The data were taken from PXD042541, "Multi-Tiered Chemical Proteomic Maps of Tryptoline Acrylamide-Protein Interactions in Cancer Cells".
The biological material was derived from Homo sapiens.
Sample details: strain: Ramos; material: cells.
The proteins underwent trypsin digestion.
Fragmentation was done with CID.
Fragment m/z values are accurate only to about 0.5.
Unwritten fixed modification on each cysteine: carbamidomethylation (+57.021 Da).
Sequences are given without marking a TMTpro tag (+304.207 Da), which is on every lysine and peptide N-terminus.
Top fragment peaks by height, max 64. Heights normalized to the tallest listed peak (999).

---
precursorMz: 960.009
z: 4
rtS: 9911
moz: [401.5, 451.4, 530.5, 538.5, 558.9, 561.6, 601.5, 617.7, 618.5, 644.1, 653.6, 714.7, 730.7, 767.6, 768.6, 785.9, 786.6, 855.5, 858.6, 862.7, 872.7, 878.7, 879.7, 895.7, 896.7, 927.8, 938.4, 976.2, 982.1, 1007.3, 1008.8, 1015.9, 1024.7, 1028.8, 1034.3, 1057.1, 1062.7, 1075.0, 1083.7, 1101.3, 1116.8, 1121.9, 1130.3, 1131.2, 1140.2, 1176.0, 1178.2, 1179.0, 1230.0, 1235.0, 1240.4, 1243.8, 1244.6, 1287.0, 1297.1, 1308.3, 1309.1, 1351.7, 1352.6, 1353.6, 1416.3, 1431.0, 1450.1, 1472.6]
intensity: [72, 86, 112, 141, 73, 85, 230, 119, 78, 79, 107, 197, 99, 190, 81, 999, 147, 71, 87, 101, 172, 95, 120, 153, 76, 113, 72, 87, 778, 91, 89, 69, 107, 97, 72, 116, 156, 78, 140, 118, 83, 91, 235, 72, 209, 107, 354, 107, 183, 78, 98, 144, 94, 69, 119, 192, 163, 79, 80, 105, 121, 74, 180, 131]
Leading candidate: MGSSLVIEISEEEVNKMESQLQNDSK (prob. 90%)
PTMs: only the fixed ones
Calculated monoisotopic mass: 3836.0005 Da
Matched intensity: 15%
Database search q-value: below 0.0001
Protein's organism: Homo sapiens
Observed mass: 3836.007 Da
Residues the ladder does not order: M1-V6, I7-E8, I9-V14, N15-S19
Assignments:
y1 451.4
y2 538.5
y3 653.6
y4 767.6
y4 isotope 768.6
y5-NH3 878.7
b6 879.7
y5 895.7
y5 isotope 896.7
y6 1008.8
y12²⁺ 1015.9
b8 1121.9
b19²⁺ 1351.7